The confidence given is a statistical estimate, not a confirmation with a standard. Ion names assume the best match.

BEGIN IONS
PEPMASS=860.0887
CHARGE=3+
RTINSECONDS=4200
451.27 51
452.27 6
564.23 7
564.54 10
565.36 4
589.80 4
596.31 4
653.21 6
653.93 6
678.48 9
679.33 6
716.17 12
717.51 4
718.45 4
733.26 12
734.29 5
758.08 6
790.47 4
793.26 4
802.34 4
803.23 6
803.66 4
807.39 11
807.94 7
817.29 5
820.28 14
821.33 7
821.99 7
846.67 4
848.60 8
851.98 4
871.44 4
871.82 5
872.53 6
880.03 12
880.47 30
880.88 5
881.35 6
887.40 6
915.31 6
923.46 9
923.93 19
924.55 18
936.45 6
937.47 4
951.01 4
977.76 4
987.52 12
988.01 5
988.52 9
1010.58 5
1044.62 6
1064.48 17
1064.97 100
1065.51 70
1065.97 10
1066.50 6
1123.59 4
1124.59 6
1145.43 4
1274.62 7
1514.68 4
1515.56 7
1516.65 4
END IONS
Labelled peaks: 451.27: y1 | 452.27: y1 13C | 564.54: y2 | 565.36: y2 13C | 678.48: y3 | 716.17: b7-NH3 | 733.26: b7 | 734.29: b7 13C | 790.47: y4-NH3 | 802.34: b8-H2O | 803.23: b8-NH3 | 807.39: y4 | 820.28: b8 | 821.33: b8 13C | 821.99: b15++ | 880.47: y12++ | 923.93: y13++ | 936.45: y5 | 937.47: y5 13C | 987.52: y15++ | 1064.97: b19++ | 1514.68: b14
Candidate: NC[Carbamidomethyl]GC[Carbamidomethyl]LGASPNLEQLQEENLK[TMTpro]
Certainty: firm
PTMs: carbamidomethylation on C2, carbamidomethylation on C4 and a TMTpro tag on K20 | Source protein: Arginine--tRNA ligase, cytoplasmic (RARS1, P54136) | Organism: Homo sapiens | Neutral mass: 2577.244 Da | Order not shown by the fragments: N1-L5, G6-A7, P9-L14

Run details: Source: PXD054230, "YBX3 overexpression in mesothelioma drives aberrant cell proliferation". Source organism: Homo sapiens. The sample: material: cultured cells; mixed conditions: mesothelioma patient-derived cell lines 7T, 8T, 13T and healthy primary control cells. The protein sample was treated with trypsin for digestion. MS instrument: Orbitrap Fusion Lumos | fragmentation: CID. Fragment m/z values are accurate only to about 0.5.